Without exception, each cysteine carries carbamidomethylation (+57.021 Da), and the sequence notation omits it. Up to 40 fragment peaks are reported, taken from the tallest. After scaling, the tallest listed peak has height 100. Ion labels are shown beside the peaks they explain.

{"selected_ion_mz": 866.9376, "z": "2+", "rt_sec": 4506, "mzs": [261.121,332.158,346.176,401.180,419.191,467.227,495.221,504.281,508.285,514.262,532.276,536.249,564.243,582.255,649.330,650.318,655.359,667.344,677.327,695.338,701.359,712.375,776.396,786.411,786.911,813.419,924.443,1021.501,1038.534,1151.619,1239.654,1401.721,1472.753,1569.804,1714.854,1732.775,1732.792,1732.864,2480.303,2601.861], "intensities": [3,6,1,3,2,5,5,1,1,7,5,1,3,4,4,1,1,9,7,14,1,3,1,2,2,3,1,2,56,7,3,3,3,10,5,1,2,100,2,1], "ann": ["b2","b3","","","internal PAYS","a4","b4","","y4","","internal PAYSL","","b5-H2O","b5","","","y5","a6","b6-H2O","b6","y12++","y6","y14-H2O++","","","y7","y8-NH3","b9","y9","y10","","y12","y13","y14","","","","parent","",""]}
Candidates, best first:
1) YPAYSLPQTGFGYLR (confident)
Molecular formula: C83H117N19O22
Bonds covered: 10 of 14
Residues whose order the peaks leave open: P7-Q8, G12-R15

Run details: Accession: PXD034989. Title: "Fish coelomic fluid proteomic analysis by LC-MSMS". The peptides result from digestion with trypsin. These spectra were measured on timsTOF Pro.